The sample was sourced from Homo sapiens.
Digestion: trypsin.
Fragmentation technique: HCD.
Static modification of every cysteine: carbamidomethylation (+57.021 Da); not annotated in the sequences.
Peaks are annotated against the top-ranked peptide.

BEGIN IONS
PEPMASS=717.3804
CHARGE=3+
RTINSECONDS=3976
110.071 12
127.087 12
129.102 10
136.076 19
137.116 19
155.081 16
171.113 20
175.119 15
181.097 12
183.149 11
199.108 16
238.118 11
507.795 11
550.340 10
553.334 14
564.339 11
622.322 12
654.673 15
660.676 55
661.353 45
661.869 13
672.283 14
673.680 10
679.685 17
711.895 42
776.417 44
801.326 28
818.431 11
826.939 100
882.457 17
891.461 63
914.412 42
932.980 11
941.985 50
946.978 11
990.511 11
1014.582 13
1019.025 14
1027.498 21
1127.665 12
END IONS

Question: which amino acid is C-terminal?
Arginine (R).

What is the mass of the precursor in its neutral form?
The neutral mass is 2149.119 Da, from (m/z − 1.00728) × 3.

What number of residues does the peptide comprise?
Its length is 20 residues.

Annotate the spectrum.
y1 +R = 175.119; y10++ = 553.334; y13++ +TSE = 711.895; y14++ +E = 776.417; y15++ +T = 826.939; y16++ +E = 891.461; y17++ +T = 941.985; y18++ +P = 990.511; y18+++ = 660.676; y19++ +G = 1019.025; y19+++ = 679.685; b2 +LG = 171.113; y16-H2O++ = 882.457; y17-H2O++ = 932.980; internal-GP-CO = 127.087; internal-GP = 155.081; internal-PT-H2O = 181.097; internal-PT = 199.108; imm H = 110.071

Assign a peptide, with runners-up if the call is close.
1) LGPTETETSEHIAIRGPVSR	99%